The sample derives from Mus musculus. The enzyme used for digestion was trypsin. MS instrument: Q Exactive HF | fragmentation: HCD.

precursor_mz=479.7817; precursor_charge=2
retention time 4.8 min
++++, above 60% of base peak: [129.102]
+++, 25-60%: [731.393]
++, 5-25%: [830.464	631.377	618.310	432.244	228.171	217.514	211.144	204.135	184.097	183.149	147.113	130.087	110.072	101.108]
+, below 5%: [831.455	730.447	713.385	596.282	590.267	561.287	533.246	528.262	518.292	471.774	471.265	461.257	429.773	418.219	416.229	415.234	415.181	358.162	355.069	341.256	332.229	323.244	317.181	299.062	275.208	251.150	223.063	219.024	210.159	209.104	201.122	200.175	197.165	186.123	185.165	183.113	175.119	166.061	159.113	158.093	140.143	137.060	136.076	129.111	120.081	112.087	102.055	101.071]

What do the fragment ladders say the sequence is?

Charge 2+ and m/z 479.7817 put the neutral mass of the precursor at 957.549 Da.

y ions in order from the C-terminus, measured from water plus a proton (19.018):
y1 147.113: +128.095 = K
y2 204.135: +57.022 = G
y? 432.244: +228.109 = tentatively D + L/I, or E + V, or M + P, order unknown
y? 561.287: +129.043 = E
y? 618.310: +57.023 = G
y? 731.393: +113.083 = L/I
y? 830.464: +99.071 = V
Gap from the last y ion to MH+: 128.09 = K

b-ion series, N-terminus onward, starting at 1.007 (a proton):
b2 228.171: +227.164 = tentatively K + V, order unknown
b3 341.256: +113.085 = L/I

Putting the steps together: KVLGE<gap 228.109>GK. This is not a full sequence. Read L as L or I.

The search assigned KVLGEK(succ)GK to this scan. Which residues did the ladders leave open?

The gap of 228.109 is K(succ), calculated 228.111.
The whole peptide comes to 957.549 Da, against 957.549 measured.

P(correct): 0.99
Peak identities:
  147.113 y1
  204.135 y2
  432.244 y3
  561.287 y4
  618.310 y5
  731.393 y6
  830.464 y7
  228.171 b2
  341.256 b3
  129.102 y1-H2O
  130.087 y1-NH3
  186.123 y2-H2O
  713.385 y6-H2O
  210.159 b2-H2O
  211.144 b2-NH3
  323.244 b3-H2O
  101.108 a1
  200.175 a2
  471.265 precursor-NH3^2+
  415.181 GEK(succ) internal
  102.055 Imm-E